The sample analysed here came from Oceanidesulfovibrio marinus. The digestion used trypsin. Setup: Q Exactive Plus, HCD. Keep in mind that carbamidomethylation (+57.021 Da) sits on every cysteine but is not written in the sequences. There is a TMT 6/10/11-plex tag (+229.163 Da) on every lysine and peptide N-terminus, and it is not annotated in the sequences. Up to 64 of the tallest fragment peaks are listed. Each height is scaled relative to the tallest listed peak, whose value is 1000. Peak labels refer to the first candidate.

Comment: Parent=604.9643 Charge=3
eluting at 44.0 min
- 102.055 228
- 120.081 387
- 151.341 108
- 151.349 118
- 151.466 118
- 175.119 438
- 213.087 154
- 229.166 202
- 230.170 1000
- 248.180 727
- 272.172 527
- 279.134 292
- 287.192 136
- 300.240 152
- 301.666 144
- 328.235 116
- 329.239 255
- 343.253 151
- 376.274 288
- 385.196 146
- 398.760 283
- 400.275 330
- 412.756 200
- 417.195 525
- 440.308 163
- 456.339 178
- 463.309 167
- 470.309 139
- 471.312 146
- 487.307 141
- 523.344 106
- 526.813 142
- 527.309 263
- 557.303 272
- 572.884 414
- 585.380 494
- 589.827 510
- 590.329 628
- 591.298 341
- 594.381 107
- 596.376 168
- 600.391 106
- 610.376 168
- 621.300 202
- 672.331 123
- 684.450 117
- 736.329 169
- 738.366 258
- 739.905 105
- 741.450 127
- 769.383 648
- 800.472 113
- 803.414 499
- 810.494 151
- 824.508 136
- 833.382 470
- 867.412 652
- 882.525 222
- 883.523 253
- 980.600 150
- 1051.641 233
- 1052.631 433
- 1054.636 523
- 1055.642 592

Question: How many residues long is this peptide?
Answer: 13 residues in total.

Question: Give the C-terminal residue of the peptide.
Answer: That is arginine (R).

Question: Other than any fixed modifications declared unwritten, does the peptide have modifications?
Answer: Yes - oxidation on M1 and oxidation on M10.

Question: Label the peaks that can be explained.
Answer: 175.12 [y1] | 621.30 [y5] | 736.33 [y6] | 833.38 [y7] | 417.20 [y7^2+] | 591.30 [b3] | 738.37 [b4] | 867.41 [b5] | 557.30 [y5-CH4SO] | 672.33 [y6-CH4SO] | 769.38 [y7-CH4SO] | 385.20 [y7-CH4SO^2+] | 803.41 [b5-CH4SO] | 102.06 [immonium E] | 120.08 [immonium F] | 230.17 [intact tag]

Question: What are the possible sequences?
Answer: M[Oxidation]VDFEIPDAM[Oxidation]LDR
Certainty: firm
Likely interfering peptide: GLSLFSK, 2+, precursor 605.38. Ions: 376.27 [y1] | 400.28 [b2] | 463.31 [y2] | 487.31 [b3] | 600.39 [b4] | 610.38 [y3] | 810.49 [y5]